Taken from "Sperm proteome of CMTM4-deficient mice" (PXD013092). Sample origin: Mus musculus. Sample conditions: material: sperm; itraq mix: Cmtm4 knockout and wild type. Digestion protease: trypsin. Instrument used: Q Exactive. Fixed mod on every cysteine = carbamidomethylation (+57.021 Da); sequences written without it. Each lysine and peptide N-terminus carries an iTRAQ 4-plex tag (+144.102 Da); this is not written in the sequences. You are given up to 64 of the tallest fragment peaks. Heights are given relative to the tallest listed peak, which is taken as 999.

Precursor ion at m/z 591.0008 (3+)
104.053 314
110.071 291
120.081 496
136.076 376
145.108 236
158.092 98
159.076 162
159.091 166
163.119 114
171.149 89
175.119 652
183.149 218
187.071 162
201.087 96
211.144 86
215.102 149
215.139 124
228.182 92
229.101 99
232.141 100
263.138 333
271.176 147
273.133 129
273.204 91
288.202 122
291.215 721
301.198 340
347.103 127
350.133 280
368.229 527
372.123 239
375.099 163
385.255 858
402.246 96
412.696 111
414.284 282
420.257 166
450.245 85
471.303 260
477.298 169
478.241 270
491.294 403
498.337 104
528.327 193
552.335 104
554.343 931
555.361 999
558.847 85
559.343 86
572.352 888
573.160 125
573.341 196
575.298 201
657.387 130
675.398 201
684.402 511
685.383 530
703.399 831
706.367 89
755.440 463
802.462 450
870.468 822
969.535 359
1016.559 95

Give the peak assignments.
175.119  y1 +R
288.202  y2 +I
385.255  y3 +P
498.337  y4 +I
555.361  y5 +G
684.402  y6 +E
755.440  y7 +A
870.468  y8 +N[Deamidated]
969.535  y9 +V
301.198  b2 +GV
414.284  b3 +I
471.303  b4 +G
572.352  b5 +T
703.399  b6 +M
802.462  b7 +V
1016.559  b9 +VN[Deamidated]
158.092  y1-NH3
271.176  y2-NH3
368.229  y3-NH3
554.343  b5-H2O
685.383  b6-H2O
273.204  a2
675.398  a6
159.076  internal GT
183.149  internal IP-CO
187.071  internal N[Deamidated]A
201.087  internal AE
211.144  internal IP
215.102  internal VN[Deamidated]
104.053  immonium M
145.108  cleaved tag

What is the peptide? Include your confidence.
{"GVIGTMVVN[Deamidated]AEGIPIR": "99%"}

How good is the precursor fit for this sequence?
The error is -1.4 ppm relative to the theoretical m/z of 591.0017.

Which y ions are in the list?
y1, y2, y3, y4, y5, y6, y7, y8 and y9.

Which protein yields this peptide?
Dynein light chain roadblock-type 2 (Dynlrb2, Q9DAJ5), residues 16 to 31.

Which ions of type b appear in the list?
b2, b3, b4, b5, b6, b7 and b9.